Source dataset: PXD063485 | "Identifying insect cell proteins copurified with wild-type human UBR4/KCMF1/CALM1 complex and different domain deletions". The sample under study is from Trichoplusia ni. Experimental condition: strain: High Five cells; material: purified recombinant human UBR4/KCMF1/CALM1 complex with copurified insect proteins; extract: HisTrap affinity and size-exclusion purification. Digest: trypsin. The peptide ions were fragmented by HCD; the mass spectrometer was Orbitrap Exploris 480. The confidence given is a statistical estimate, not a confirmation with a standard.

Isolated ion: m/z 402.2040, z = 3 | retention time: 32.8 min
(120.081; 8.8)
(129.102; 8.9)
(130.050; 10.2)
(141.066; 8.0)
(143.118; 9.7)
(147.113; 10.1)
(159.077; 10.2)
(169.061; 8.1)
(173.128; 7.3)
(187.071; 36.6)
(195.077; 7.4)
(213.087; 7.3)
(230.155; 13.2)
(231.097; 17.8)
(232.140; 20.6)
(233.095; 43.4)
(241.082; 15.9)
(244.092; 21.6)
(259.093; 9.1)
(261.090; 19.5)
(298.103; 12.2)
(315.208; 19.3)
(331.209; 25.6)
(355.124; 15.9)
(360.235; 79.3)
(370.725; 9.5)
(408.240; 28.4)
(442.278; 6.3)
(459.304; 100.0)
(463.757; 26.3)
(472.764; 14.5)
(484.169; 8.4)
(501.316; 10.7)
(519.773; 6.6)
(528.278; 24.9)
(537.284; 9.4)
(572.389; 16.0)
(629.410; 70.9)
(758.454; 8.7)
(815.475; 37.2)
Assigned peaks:
ion	m/z
y1-H2O	129.102
y1	147.113
internal-EG-CO	159.077
internal-EG-H2O	169.061
internal-EG	187.071
y4^2	230.155
internal-EE-CO	231.097
a2	233.095
internal-EE-H2O	241.082
internal-GEG	244.092
internal-EE	259.093
b2	261.090
y6^2	315.208
y3	360.235
y7-H2O^2	370.725
y8^2	408.240
y4-NH3	442.278
y4	459.304
y9-H2O^2	463.757
y9^2	472.764
y10-H2O^2	528.278
y10^2	537.284
y5	572.389
y6	629.410
y7	758.454
y8	815.475
Leading candidate: MEEGEGLVGRK, probability 0.99
Theoretical neutral mass: 1203.5918 Da
Precursor error: -1.3 ppm
Share of listed intensity explained: 81%
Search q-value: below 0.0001
Taxon: Trichoplusia ni
Observed mass: 1203.590 Da